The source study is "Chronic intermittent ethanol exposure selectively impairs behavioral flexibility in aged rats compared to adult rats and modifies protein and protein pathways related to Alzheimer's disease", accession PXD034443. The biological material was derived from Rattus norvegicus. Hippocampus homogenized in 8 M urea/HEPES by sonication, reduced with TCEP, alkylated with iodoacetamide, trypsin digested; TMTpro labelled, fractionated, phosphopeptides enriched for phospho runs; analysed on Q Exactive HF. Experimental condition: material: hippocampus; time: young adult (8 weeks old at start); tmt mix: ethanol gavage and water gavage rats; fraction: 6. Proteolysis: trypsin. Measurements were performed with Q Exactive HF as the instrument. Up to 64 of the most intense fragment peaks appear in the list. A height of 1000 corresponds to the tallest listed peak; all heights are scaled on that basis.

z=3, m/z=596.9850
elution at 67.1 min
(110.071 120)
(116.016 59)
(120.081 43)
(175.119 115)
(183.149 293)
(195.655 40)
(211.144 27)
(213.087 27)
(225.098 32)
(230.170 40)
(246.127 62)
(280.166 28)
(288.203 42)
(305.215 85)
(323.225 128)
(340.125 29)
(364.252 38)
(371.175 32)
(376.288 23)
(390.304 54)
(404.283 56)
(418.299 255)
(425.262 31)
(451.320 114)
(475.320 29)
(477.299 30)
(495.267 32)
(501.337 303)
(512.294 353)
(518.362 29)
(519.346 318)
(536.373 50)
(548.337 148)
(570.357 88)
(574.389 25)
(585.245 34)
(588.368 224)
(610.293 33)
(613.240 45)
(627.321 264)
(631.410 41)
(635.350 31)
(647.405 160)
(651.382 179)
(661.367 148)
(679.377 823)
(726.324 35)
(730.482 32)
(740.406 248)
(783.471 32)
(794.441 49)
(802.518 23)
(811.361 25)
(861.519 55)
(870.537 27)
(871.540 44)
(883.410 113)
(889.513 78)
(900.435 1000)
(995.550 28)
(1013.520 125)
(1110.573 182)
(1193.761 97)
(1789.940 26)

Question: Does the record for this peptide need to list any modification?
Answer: Yes. Modification list: a TMTpro tag on the N-terminus, carbamidomethylation on C3 and carbamidomethylation on C6.

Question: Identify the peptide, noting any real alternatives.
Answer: [TMTpro]-ITC[Carbamidomethyl]PIC[Carbamidomethyl]IDSHIR
Probability correct: 99%

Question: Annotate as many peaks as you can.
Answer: imm H at 110.071 | y1 at 175.119 | internal PI-CO at 183.149 | internal PI at 211.144 | internal SH at 225.098 | y2 at 288.203 | tag ion at 305.215 | internal DSH at 340.125 | internal C[Carbamidomethyl]PI at 371.175 | a1 at 390.304 | b1 at 418.299 | y3 at 425.262 | y4-NH3 at 495.267 | b2-H2O at 501.337 | y4 at 512.294 | b2 at 519.346 | y5-NH3 at 610.293 | y5 at 627.321 | a3 at 651.382 | b3-H2O at 661.367 | b3 at 679.377 | y6 at 740.406 | a5 at 861.519 | y7-NH3 at 883.410 | b5 at 889.513 | y7 at 900.435 | y8 at 1013.520 | y9 at 1110.573